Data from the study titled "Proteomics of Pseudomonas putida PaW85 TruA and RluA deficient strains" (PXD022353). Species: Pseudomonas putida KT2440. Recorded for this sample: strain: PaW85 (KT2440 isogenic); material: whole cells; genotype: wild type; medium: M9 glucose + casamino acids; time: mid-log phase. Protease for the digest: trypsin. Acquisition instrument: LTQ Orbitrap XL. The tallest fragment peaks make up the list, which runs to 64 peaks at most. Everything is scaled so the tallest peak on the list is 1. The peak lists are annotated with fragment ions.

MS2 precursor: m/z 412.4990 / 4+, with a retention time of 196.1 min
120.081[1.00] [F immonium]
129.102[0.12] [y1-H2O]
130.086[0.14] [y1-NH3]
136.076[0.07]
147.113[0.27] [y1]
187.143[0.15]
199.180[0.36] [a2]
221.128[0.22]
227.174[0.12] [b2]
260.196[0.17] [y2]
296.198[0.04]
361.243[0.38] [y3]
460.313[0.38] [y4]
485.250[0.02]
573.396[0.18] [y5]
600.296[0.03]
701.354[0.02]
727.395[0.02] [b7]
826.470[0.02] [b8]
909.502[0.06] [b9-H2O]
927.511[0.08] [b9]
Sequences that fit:
1) LIDGKEAVTFLVTIK - 99%
Precursor error: +0.9 ppm
Explained intensity: 86%
Measured neutral mass: 1645.967 Da